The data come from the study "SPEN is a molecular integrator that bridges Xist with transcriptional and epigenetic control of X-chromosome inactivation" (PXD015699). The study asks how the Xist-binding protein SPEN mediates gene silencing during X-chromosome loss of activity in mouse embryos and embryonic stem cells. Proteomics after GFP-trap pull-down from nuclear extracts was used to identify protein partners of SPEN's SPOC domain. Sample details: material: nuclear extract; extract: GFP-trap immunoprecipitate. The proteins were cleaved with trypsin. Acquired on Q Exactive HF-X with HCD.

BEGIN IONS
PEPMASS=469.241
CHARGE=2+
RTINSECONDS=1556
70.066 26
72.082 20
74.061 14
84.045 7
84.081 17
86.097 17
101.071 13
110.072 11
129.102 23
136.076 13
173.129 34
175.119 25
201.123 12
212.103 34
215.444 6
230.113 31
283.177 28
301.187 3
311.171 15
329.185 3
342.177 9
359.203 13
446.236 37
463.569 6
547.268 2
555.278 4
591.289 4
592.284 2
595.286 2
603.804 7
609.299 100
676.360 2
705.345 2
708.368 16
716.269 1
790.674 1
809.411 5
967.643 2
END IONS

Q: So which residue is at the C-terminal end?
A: R = arginine.

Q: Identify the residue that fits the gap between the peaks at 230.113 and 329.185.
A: Peak-to-peak difference 99.072; matches valine (V), residue mass 99.068.

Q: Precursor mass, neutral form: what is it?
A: Neutral mass: 936.467 Da; formula: (m/z − 1.00728) × 2.

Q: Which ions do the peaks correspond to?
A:
mz,ion
175.119,y1
359.203,y3
446.236,y4
609.299,y5
708.368,y6
809.411,y7
230.113,b3
329.185,b4
342.177,y3-NH3
591.289,y5-H2O
212.103,b3-H2O
311.171,b4-H2O
101.071,a2
301.187,a4
173.129,internal-TV-CO
201.123,internal-TV
70.066,immonium P
72.082,immonium V
74.061,immonium T
136.076,immonium Y

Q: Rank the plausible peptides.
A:
* GATVYSPSR, probability 0.99

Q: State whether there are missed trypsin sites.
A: No missed cleavages.

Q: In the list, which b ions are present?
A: b3 and b4.

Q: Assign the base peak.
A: The signal at m/z 609.299 corresponds to y5, namely the last 5 residues (YSPSR), charge 1+.